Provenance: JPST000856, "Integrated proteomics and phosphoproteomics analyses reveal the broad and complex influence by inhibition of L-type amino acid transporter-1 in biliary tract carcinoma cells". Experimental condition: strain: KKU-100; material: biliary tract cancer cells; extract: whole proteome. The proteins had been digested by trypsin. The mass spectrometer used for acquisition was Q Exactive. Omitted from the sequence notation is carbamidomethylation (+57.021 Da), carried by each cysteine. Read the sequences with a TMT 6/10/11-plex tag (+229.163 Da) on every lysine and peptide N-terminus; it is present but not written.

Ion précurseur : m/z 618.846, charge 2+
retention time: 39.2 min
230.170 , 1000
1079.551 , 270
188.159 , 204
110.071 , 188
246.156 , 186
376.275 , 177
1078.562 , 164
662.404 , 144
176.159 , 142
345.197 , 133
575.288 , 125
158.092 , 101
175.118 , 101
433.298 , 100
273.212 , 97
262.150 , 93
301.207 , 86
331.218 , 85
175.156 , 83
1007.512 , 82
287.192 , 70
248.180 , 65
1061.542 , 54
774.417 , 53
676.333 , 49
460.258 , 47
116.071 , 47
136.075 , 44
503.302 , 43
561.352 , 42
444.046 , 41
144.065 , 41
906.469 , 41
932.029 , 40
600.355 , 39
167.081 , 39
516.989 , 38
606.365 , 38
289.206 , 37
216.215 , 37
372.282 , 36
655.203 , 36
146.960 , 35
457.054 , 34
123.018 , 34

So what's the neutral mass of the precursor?
1235.677 Da, where the mass equals 2 times (m/z − 1.00728).

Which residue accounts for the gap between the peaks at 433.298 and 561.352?
Spacing 128.054 -> glutamine (Q), residue mass 128.059.

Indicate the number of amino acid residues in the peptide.
It has 7 residues.

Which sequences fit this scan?
TEDTQGK [very high]

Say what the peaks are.
| m/z | ion |
|---|---|
| 376.275 | y1 |
| 433.298 | y2 |
| 561.352 | y3 |
| 662.404 | y4 |
| 906.469 | y6 |
| 331.218 | b1 |
| 460.258 | b2 |
| 575.288 | b3 |
| 676.333 | b4 |
| 230.170 | tag ion |

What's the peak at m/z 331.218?
m/z 331.218 is due to b1, that is, the first residue (T), charge 1+.

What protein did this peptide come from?
Kinase D-interacting substrate of 220 kDa (KIDINS220, Q9ULH0), residues 642 to 648.